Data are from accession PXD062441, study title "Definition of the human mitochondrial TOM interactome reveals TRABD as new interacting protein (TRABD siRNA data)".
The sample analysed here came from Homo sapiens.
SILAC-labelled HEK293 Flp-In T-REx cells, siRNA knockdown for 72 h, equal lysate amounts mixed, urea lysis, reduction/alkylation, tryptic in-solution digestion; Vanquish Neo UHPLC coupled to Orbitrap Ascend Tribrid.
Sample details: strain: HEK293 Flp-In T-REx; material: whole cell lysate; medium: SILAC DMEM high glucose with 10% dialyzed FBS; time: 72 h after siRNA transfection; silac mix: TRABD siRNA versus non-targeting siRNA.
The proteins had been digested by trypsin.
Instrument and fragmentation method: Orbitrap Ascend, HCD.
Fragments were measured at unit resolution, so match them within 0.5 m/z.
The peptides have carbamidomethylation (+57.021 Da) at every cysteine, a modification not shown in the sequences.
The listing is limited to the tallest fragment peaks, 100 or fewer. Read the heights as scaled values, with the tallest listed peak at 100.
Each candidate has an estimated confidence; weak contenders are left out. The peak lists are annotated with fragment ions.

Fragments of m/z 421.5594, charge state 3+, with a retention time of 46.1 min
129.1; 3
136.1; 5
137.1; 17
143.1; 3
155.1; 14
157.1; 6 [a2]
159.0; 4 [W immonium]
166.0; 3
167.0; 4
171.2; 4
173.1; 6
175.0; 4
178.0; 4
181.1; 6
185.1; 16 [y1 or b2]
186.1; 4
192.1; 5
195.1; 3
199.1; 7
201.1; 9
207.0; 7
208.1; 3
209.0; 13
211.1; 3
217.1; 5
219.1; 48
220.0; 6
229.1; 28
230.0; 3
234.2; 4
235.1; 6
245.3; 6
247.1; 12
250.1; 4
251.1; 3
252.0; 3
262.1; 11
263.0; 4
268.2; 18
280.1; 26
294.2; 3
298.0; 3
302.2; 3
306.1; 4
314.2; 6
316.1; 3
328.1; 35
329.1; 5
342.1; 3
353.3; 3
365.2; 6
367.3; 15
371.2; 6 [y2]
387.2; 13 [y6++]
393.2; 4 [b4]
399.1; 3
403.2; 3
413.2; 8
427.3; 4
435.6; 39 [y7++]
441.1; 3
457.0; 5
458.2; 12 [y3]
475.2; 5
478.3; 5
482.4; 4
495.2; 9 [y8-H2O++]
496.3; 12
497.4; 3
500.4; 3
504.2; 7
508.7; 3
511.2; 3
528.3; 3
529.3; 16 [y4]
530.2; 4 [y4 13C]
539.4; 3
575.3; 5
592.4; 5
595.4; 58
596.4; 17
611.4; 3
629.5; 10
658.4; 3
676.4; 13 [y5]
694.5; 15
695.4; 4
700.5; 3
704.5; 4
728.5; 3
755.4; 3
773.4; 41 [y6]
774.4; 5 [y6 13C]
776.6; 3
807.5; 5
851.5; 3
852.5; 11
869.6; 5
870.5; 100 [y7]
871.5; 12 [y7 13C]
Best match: LAAHPPFASWR[Label:13C(6)15N(4)] (secure, 99%)
PTMs: a heavy SILAC label on R11
Molecular formula: C54[13C]6H85N13[15N]4O13
Monoisotopic mass: 1261.6595 Da
Error: -2.5 ppm
Protein match: Beta-galactosidase (lacZ, P00722)
Observed mass: 1261.656 Da